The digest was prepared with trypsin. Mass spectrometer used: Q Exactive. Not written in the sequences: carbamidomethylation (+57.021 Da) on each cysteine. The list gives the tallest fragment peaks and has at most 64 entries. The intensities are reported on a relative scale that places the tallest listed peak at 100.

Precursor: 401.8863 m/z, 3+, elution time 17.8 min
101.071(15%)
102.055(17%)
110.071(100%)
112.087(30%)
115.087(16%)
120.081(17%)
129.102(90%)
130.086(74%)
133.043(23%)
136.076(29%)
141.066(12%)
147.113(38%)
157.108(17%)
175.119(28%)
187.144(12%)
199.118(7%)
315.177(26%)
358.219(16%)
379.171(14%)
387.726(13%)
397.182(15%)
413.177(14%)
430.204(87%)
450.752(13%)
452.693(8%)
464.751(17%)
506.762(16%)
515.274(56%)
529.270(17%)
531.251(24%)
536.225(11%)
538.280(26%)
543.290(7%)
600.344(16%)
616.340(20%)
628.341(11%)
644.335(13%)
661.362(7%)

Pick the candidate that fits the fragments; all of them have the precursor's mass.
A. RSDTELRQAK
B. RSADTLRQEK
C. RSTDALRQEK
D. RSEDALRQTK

Choose B, RSADTLRQEK. Matching the b and y ions to the spectrum gives 2 for A, 8 for B, 5 for C and 2 for D.

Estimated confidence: very high
Peak identities:
mz,ion
101.07,imm. Q
102.06,imm. E
112.09,imm. R-NH3
129.10,y1-H2O
130.09,y1-NH3
147.11,y1
315.18,b3
387.73,y6 2+
413.18,b4-NH3
430.20,b4
464.75,b8 2+
515.27,y9-H2O 2+
529.27,b9 2+
531.25,b5
543.29,y4-NH3
616.34,a6
644.34,b6